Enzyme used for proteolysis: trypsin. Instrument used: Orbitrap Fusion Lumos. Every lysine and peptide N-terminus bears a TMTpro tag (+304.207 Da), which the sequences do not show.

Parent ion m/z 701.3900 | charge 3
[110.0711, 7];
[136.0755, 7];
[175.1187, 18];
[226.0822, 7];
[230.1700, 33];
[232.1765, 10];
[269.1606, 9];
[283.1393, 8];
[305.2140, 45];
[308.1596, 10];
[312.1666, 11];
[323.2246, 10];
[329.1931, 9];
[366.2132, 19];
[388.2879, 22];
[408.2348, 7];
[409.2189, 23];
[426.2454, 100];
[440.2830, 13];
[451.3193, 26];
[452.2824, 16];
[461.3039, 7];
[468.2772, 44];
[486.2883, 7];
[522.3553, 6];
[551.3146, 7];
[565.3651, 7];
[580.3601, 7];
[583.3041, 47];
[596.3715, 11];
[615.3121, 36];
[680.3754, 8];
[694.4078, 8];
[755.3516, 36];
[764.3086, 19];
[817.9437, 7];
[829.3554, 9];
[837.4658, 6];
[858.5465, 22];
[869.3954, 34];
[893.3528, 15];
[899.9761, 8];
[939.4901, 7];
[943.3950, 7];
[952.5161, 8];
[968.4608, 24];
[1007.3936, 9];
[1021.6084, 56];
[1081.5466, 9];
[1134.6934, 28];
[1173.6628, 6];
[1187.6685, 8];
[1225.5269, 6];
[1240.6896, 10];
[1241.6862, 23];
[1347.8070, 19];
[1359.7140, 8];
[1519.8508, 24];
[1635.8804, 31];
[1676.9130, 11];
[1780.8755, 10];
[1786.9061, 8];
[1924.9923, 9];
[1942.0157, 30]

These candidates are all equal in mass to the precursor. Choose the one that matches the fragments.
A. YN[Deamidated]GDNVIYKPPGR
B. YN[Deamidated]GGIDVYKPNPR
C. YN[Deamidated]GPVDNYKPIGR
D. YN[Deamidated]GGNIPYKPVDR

Choice A (YN[Deamidated]GDNVIYKPPGR). Tally of matched b and y ions: 16 for A, 5 for B, 5 for C and 5 for D.

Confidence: 0.99
Annotated peaks: [(136.08, "imm Y"), (175.12, "y1"), (305.21, "whole tag"), (312.17, "y3-NH3"), (329.19, "y3"), (408.23, "y4-H2O"), (409.22, "y4-NH3"), (426.25, "y4"), (440.28, "a1"), (468.28, "b1"), (583.30, "b2"), (596.37, "int(YK)"), (755.35, "b4"), (817.94, "y12++"), (858.55, "y5"), (869.40, "b5"), (968.46, "b6"), (1021.61, "y6"), (1081.55, "b7"), (1134.69, "y7"), (1347.81, "y9"), (1519.85, "y11"), (1676.91, "b9")]